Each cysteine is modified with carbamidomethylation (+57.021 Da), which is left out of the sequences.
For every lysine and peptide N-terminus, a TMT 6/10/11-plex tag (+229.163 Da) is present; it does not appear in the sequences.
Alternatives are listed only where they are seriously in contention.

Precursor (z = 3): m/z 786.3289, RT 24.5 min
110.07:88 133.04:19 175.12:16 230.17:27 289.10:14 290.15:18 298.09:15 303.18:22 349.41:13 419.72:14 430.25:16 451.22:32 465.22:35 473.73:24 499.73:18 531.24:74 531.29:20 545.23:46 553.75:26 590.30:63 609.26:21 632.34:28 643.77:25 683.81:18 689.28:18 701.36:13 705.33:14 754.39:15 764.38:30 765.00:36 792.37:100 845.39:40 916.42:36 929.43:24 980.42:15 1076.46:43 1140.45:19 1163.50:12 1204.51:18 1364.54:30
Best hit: AETTCHCQCAGM[Oxidation]DWTGAR (confidence 99%)
Chemical formula: C90[13C]4H146N29[15N]O33S4 | Mass error: -0.3 ppm | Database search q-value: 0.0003 | Protein: Resistin (RETN, A0ABI8AC26) | Location: 85-102 | Measured neutral mass: 2355.965 Da | Order taken from the database: A1-E2, A10-M12, W14-T15, G16-A17
Marked peaks: immonium H 110.07, immonium C(cam) 133.04, y1 175.12, cleaved tag 230.17, internal-CQ 289.10, internal-CH 298.09, y3 303.18, b2 430.25, b6++ 465.22, b3 531.29, b7++ 545.23, y5 590.30, b8++ 609.26, b4 632.34, b9++ 689.28, y6 705.33, a5 764.38, parent-CH4SO+++ 765.00, b5 792.37, y8-CH4SO 845.39, y9-CH4SO 916.42, b6 929.43, y9 980.42, y10-CH4SO 1076.46, y10 1140.45, y11-CH4SO 1204.51, y12-CH4SO 1364.54

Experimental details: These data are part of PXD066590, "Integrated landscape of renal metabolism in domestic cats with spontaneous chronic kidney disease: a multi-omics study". This sample is of Felis catus origin. Recorded for this sample: material: kidney cortex. Protease for the digest: trypsin. The instrument in this experiment was Orbitrap Fusion Lumos.